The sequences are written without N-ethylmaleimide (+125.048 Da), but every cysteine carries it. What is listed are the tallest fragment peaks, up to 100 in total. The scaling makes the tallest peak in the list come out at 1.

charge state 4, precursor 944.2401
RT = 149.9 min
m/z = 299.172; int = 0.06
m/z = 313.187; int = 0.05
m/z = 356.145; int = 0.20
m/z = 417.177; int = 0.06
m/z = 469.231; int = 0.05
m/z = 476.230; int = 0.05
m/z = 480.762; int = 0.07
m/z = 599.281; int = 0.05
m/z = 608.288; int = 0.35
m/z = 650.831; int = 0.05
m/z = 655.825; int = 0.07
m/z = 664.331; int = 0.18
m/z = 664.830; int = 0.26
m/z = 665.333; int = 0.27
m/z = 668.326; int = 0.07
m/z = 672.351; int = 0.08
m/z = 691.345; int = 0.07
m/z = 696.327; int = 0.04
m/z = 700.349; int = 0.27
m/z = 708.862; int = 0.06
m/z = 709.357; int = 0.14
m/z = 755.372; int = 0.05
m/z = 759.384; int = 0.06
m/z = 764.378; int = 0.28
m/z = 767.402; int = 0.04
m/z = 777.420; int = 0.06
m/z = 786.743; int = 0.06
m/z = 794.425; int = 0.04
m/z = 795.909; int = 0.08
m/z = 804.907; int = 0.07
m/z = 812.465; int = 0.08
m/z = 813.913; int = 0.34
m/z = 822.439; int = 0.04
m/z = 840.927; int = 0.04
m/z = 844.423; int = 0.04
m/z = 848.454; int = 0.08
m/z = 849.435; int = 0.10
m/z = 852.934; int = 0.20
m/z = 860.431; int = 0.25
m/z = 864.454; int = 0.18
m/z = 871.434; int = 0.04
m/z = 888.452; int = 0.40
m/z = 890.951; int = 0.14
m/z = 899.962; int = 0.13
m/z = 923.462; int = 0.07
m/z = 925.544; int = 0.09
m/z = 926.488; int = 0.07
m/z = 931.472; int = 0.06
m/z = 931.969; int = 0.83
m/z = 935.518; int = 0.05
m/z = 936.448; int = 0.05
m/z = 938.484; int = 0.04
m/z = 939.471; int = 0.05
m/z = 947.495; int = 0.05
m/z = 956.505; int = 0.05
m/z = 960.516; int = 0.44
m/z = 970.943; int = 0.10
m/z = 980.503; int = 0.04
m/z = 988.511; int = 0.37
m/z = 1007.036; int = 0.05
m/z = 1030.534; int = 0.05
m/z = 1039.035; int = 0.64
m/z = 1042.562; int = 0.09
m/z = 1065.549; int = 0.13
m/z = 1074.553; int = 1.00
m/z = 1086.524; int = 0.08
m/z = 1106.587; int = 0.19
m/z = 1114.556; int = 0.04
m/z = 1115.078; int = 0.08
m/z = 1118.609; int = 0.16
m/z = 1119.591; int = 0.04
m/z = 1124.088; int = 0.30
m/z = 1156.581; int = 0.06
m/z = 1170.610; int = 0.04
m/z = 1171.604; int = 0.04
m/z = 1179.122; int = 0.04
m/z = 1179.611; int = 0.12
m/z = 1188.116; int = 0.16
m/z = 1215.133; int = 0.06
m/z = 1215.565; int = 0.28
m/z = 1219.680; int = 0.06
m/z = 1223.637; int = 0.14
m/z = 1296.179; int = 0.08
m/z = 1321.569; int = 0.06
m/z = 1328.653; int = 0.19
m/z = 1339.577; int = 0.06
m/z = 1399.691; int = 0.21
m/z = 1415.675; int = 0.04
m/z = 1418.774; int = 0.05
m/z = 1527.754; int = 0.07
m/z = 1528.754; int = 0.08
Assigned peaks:
709.36 y6
822.44 y7
935.52 y8
1106.59 y10
1219.68 y11
1418.77 y13
767.40 y14(2+)
795.91 y15(2+)
852.93 y16(2+)
888.45 y17(2+)
931.97 y18(2+)
988.51 y19(2+)
1039.04 y20(2+)
1074.55 y21(2+)
1124.09 y22(2+)
1188.12 y23(2+)
1223.64 y24(2+)
864.45 y33(4+)
476.23 b4
672.35 b6
759.38 b7
860.43 b8
1086.52 b10
1215.57 b11
608.29 b11(2+)
1328.65 b12
664.83 b12(2+)
1399.69 b13
700.35 b13(2+)
1527.75 b14
764.38 b14(2+)
813.91 b15(2+)
849.44 b16(2+)
899.96 b17(2+)
956.51 b18(2+)
691.35 y6-H2O
844.42 y16-NH3(2+)
923.46 y18-NH3(2+)
1007.04 y20-CH4SO(2+)
1065.55 y21-H2O(2+)
1115.08 y22-H2O(2+)
1179.12 y23-H2O(2+)
1179.61 y23-NH3(2+)
1215.13 y24-NH3(2+)
939.47 b9-H2O
599.28 b11-H2O(2+)
655.83 b12-H2O(2+)
755.37 b14-H2O(2+)
804.91 b15-H2O(2+)
890.95 b17-H2O(2+)
947.50 b18-H2O(2+)
299.17 int. AQV
313.19 int. IAQ
356.15 int. PEE
469.23 int. PEEI
668.33 int. PEEIAQ
665.33 b12(2+) M+1
1528.75 b14 M+1
Best match: TMSRPVSTPEEIAQVATISANGDQAIGNLISEAM[Oxidation]KK
Estimated probability: 90%
Competing matches: -
Chemical formula: C158H269N45O57S2; Precursor error: +8.9 ppm; Intensity explained: 80%; Bond coverage: 24 of 35; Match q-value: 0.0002; Protein match: Heat shock protein 60A (Hsp60A, O02649); Taxon: Drosophila melanogaster

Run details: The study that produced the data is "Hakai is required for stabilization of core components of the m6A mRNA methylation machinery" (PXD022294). Sample origin: Drosophila melanogaster. Recorded for this sample: strain: S2R+; material: cells; silac mix: Hakai knockdown (heavy) vs lacZ control knockdown (light), forward. Digestion was done with trypsin. MS instrument: Q Exactive Plus | fragmentation: HCD.